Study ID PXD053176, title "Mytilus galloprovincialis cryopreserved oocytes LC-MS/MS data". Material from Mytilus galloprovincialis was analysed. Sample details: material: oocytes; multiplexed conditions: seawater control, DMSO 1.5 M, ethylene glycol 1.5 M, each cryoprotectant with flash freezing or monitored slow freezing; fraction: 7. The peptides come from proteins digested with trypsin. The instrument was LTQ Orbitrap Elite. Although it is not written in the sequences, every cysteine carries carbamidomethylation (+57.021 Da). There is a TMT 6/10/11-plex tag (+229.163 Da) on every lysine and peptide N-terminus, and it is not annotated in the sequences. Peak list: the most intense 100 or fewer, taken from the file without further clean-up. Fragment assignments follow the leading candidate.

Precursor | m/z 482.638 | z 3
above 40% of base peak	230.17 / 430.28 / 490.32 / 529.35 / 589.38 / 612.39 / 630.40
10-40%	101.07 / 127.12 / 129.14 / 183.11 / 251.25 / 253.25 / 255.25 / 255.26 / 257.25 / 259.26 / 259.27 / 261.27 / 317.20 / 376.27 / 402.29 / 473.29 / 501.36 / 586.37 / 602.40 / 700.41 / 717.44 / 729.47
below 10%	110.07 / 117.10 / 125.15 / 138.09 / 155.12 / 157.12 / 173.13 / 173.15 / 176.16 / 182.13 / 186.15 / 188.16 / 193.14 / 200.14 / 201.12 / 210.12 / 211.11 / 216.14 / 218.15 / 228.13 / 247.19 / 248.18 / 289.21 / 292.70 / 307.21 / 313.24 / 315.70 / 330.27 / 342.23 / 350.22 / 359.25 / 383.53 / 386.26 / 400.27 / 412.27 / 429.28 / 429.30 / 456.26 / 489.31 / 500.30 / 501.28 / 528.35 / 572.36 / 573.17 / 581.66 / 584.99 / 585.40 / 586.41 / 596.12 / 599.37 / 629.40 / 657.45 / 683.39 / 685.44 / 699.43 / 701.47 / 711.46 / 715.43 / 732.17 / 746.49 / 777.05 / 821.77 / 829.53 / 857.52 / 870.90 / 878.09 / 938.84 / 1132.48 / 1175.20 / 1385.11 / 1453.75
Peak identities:
376.27 → y1
490.32 → y2
589.38 → y3
717.44 → y4
317.20 → b1
430.28 → b2
529.35 → b3
630.40 → b4
729.47 → b5
857.52 → b6
359.25 → y1-NH3
473.29 → y2-NH3
572.36 → y3-NH3
699.43 → y4-H2O
700.41 → y4-NH3
500.30 → y7-NH3^2
412.27 → b2-H2O
612.39 → b4-H2O
711.46 → b5-H2O
289.21 → a1
402.29 → a2
501.36 → a3
602.40 → a4
701.47 → a5
829.53 → a6
173.13 → internal VT-CO
183.11 → internal VT-H2O
200.14 → internal VQ-CO
201.12 → internal VT
228.13 → internal VQ
101.07 → imm Q
230.17 → whole tag
127.12 → reporter
129.14 → reporter
Top hit: SLVTVQVNK
Match probability: 99%
Modified residues: only the fixed ones | Cleavages seen: 8 of 8 | Order taken from the database: none